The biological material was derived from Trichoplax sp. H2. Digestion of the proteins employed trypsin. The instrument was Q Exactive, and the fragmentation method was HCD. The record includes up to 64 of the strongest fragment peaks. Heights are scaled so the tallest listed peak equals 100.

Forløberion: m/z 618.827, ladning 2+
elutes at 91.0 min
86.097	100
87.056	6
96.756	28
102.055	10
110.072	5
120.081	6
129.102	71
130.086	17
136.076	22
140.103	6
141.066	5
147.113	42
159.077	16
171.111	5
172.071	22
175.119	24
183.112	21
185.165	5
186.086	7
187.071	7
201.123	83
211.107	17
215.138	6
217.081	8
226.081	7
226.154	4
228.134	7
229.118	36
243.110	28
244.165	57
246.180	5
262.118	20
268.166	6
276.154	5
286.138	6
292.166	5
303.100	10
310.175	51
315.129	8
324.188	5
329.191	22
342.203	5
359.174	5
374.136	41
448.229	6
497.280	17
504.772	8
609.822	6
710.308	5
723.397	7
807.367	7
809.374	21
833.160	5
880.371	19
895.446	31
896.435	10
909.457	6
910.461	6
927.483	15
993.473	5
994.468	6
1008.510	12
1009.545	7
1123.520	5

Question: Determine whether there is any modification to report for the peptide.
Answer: Nope.

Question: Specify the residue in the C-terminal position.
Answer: Lysine (K)

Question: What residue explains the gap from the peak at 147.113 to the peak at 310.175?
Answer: Spacing 163.062 -> tyrosine (Y), residue mass 163.063.

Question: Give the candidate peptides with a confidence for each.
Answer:
1) EVIGDAVKDYK [near certain]

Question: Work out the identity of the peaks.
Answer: 147.113 (y(1)), 310.175 (y(2)), 723.397 (y(6)), 895.446 (y(8)), 448.229 (y(8)++), 504.772 (y(9)++), 229.118 (b(2)), 342.203 (b(3)), 927.483 (b(9)), 129.102 (y(1)-H2O), 130.086 (y(1)-NH3), 292.166 (y(2)-H2O), 211.107 (b(2)-H2O), 324.188 (b(3)-H2O), 909.457 (b(9)-H2O), 910.461 (b(9)-NH3), 102.055 (a(1)), 201.123 (a(2)), 609.822 (precursor-H2O++), 159.077 (int DA-CO), 171.111 (int IG), 187.071 (int DA), 286.138 (int IGD), 86.097 (imm(L/I)), 136.076 (imm(Y))

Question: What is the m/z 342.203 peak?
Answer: Peak m/z 342.203 -> b(3): the first 3 residues (EVI), charge 1+.

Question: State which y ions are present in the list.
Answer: y1, y2, y6, y8 and y9.

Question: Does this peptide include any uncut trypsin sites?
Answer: The chain stayed uncut after K8, which makes 1.

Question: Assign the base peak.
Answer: At m/z 86.097: imm(L/I), corresponding to the immonium ion of leucine or isoleucine.